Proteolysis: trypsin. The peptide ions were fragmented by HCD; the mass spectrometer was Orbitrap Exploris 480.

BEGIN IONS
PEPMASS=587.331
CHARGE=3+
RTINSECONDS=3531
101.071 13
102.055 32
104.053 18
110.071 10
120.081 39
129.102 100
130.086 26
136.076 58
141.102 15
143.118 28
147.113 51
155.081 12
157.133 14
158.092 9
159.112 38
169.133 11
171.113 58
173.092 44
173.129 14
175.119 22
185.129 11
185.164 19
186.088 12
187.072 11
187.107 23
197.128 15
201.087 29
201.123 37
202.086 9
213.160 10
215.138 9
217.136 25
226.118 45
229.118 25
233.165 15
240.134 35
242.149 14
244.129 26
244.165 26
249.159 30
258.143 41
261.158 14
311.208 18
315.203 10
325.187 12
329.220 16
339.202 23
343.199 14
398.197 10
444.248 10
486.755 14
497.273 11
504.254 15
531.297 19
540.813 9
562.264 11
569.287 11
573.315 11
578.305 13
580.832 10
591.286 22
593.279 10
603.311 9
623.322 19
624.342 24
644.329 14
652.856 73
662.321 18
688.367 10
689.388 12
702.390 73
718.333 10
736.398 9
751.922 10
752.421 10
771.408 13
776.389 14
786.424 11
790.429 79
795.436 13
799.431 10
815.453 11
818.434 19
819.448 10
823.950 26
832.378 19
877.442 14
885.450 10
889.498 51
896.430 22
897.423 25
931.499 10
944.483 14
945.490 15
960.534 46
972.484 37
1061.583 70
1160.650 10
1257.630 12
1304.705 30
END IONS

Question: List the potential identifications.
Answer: LGSVVGSVTAVSGEKLEK
Probability: 99%

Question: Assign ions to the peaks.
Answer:
ion	m/z
y1 +K	147.113
y7	790.429
y8 +V	889.498
y9 +A	960.534
y10 +T	1061.583
y10²⁺	531.297
y11 +V	1160.650
y11²⁺	580.832
y12²⁺ +S	624.342
y13 +G	1304.705
y13²⁺	652.856
y14²⁺ +V	702.390
y15²⁺ +V	751.922
y16²⁺ +S	795.436
y17²⁺ +G	823.950
b2 +LG	171.113
b3 +S	258.143
y1-H2O	129.102
y1-NH3	130.086
y6-H2O²⁺	343.199
b3-H2O	240.134
b4-H2O	339.202
a2	143.118
int GSV-H2O	226.118
int GSV	244.129
immonium E	102.055
y15²⁺ M+1	752.421
Likely co-fragmented peptide: NALTTLPM(+15.99)GGGK/2 at m/z 588.31, with b2 186.088, y3 261.158, y6 562.264, y9 877.442, b10 972.484